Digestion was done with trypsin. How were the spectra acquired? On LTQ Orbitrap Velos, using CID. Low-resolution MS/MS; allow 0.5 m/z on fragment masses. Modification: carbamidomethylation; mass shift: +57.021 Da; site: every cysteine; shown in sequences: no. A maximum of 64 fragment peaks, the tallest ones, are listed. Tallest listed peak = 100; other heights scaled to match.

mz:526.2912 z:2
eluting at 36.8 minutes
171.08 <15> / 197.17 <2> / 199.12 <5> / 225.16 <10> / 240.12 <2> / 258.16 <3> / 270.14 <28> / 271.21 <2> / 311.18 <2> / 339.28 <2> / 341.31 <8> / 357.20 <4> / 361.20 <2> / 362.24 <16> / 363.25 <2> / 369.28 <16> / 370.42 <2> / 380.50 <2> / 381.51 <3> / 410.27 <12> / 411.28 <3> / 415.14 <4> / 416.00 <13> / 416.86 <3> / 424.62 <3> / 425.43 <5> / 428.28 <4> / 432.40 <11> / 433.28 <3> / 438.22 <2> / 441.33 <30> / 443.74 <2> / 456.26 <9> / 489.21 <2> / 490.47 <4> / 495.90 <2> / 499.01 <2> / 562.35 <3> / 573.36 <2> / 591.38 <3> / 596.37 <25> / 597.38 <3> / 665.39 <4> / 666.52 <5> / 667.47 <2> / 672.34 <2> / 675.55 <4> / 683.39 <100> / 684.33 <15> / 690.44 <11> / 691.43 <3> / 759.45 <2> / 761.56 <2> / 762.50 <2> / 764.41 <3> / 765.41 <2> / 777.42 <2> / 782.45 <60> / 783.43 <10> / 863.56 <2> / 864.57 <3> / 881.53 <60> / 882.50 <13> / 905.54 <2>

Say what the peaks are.
362.24: y3; 596.37: y5; 683.39: y6; 782.45: y7; 881.53: y8; 441.33: y8^2+; 171.08: b2; 270.14: b3; 369.28: b4; 456.26: b5; 690.44: b7; 777.42: b8; 905.54: b9; 258.16: y2-NH3; 665.39: y6-H2O; 764.41: y7-H2O; 864.57: y8-NH3; 432.40: y8-H2O^2+; 438.22: b5-H2O; 672.34: b7-H2O; 759.45: b8-H2O; 341.31: a4; 428.28: a5; 363.25: y3 M+1; 370.42: b4 M+1; 597.38: y5 M+1; 684.33: y6 M+1; 691.43: b7 M+1; 783.43: y7 M+1; 882.50: y8 M+1

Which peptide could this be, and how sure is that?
{"AVVVSAYSQK": "98%"}

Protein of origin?
PB1 domain-containing protein (mhp683, Q5ZZM4, Mesomycoplasma hyopneumoniae), residues 140 to 149.

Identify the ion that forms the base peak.
The ion observed at m/z 683.39 is y6. It represents the last 6 residues (SAYSQK), charge 1+.

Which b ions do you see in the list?
b2, b3, b4, b5, b7, b8 and b9.

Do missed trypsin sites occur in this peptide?
No, none.